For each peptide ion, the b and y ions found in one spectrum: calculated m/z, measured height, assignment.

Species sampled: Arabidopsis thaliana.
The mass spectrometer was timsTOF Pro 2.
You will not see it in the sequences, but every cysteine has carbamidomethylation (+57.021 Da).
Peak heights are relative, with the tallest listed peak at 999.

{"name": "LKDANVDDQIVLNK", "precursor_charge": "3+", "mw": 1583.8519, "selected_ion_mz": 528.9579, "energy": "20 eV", "ms2": [[436.211, 633, "b8 2+"], [473.308, 614, "y4"], [500.241, 999, "b9 2+"], [542.293, 450, "b5"], [586.392, 868, "y5"], [714.451, 575, "y6"], [756.389, 307, "b7"], [944.505, 483, "y8"], [999.474, 242, "b9"]]}

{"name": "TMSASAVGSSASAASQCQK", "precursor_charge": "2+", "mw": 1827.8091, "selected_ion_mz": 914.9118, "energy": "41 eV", "ms2": [[435.202, 999, "y3"], [650.293, 248, "y5"], [721.330, 526, "y6"], [792.356, 714, "b9"], [792.367, 586, "y7"], [879.399, 368, "y8"], [1037.468, 789, "y10"], [1181.521, 488, "y12"]]}

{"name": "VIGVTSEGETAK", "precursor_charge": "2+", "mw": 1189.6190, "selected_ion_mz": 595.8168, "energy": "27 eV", "ms2": [[213.160, 906, "b2"], [270.181, 965, "b3"], [369.250, 593, "b4"], [505.262, 779, "y5"], [634.304, 559, "y6"], [721.336, 999, "y7"], [743.393, 576, "b8"], [822.384, 677, "y8"], [921.452, 288, "y9"], [978.474, 745, "y10"], [1091.558, 542, "y11"]]}

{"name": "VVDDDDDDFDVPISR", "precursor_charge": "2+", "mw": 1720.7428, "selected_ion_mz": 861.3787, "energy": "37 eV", "ms2": [[262.151, 729, "y2"], [429.198, 460, "b4"], [472.288, 999, "y4"], [544.225, 619, "b5"], [571.356, 674, "y5"], [659.252, 785, "b6"], [686.383, 769, "y6"], [833.452, 555, "y7"], [889.306, 682, "b8"], [948.479, 761, "y8"], [1063.505, 166, "y9"], [1151.401, 706, "b10"], [1178.532, 579, "y10"], [1250.469, 738, "b11"], [1523.613, 888, "y13"]]}

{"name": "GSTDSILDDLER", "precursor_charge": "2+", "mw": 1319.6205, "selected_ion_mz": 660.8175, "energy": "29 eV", "ms2": [[304.162, 668, "y2"], [361.135, 679, "b4"], [448.167, 314, "b5"], [532.273, 337, "y4"], [561.251, 610, "b6"], [647.299, 999, "y5"], [674.336, 738, "b7"], [760.384, 837, "y6"], [789.362, 389, "b8"], [873.468, 859, "y7"], [904.389, 203, "b9"], [960.500, 488, "y8"], [1075.527, 494, "y9"]]}

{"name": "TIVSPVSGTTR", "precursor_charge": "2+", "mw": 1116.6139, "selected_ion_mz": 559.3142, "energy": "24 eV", "ms2": [[215.139, 999, "b2"], [314.207, 505, "b3"], [401.239, 640, "b4"], [434.236, 548, "y4"], [498.292, 570, "b5"], [521.268, 532, "y5"], [597.361, 174, "b6"], [620.336, 684, "y6"], [717.389, 326, "y7"], [804.421, 961, "y8"], [903.489, 250, "y9"]]}

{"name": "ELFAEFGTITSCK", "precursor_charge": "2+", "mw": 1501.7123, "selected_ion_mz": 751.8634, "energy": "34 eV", "ms2": [[495.223, 999, "y4"], [590.282, 738, "b5"], [608.307, 657, "y5"], [709.355, 134, "y6"], [766.376, 590, "y7"], [895.420, 188, "b8"], [913.445, 670, "y8"], [1042.487, 409, "y9"], [1113.525, 288, "y10"], [1260.593, 550, "y11"]]}

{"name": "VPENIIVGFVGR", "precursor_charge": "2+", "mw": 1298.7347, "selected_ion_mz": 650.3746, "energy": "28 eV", "ms2": [[535.299, 877, "y5"], [553.298, 258, "b5"], [634.367, 598, "y6"], [747.451, 523, "y7"], [765.451, 374, "b7"], [860.535, 591, "y8"], [969.540, 999, "b9"], [974.578, 408, "y9"], [1103.621, 510, "y10"]]}

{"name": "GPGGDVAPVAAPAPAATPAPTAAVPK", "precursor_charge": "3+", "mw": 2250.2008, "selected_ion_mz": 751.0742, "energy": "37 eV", "ms2": [[342.208, 606, "y7 2+"], [483.220, 460, "b6"], [512.295, 280, "y11 2+"], [554.257, 726, "b7"], [596.340, 999, "y13 2+"], [680.385, 706, "y15 2+"], [683.409, 526, "y7"], [750.378, 460, "b9"], [821.415, 353, "b10"], [851.499, 326, "y9"], [892.452, 739, "b11"], [952.546, 473, "y10"], [989.505, 306, "b12"], [1023.583, 453, "y11"], [1060.542, 619, "b13"], [1400.717, 306, "b17"]]}